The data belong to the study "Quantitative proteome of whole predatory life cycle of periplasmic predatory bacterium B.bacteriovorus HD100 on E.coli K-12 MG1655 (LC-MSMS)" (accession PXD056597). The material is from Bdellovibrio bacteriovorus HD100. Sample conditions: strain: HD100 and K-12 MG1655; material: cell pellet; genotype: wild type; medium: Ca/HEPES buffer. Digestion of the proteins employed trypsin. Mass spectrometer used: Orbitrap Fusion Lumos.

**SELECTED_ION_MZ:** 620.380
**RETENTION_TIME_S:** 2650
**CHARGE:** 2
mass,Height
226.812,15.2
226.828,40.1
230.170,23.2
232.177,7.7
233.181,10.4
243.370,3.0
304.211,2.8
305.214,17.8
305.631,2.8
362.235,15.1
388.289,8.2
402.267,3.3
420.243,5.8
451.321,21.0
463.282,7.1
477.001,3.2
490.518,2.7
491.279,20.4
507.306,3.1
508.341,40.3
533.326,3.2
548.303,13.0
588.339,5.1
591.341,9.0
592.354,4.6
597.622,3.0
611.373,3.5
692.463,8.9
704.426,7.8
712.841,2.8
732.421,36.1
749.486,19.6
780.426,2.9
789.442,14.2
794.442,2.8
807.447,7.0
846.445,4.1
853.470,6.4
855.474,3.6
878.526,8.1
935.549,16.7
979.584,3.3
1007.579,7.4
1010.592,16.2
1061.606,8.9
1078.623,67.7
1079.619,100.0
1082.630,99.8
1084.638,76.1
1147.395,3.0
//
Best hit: [TMTpro]-GEGALGK[TMTpro]
Confidence: moderate
Not ruled out: [TMTpro]-GEGAIGK[TMTpro] - very weak
Precursor neutral mass: 1238.745 Da
Ion assignments, taking the likeliest candidate: {"508.341": "y2", "732.421": "b5", "451.321": "y1", "491.279": "b2", "749.486": "y5", "305.214": "intact tag", "362.235": "b1", "789.442": "b6", "548.303": "b3", "692.463": "y4", "878.526": "y6", "704.426": "a5", "463.282": "a2", "611.373": "prec-H2O++"}